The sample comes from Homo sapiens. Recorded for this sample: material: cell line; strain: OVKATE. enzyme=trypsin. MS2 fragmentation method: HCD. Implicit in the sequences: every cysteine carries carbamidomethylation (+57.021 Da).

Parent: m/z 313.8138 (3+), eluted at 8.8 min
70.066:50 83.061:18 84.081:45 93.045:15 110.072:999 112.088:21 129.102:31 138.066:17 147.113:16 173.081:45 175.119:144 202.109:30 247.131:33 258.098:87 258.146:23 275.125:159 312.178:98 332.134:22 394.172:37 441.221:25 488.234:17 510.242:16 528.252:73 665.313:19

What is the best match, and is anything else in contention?
- HHHSEHR [99%]

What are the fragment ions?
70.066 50 ?
83.061 18 ?
84.081 45 ?
93.045 15 ?
110.072 999 imm. H
112.088 21 imm. R-NH3
129.102 31 ?
138.066 17 b2(2+)
147.113 16 ?
173.081 45 ?
175.119 144 y1
202.109 30 ?
247.131 33 a2
258.098 87 ?
258.146 23 ?
275.125 159 b2
312.178 98 y2
332.134 22 ?
394.172 37 b3-H2O
441.221 25 y3
488.234 17 ?
510.242 16 y4-H2O
528.252 73 y4
665.313 19 y5

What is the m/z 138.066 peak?
You are looking at b2(2+) at m/z 138.066, which corresponds to the first 2 residues (HH), charge 2+.

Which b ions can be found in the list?
b2.

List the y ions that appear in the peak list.
y1, y2, y3, y4 and y5.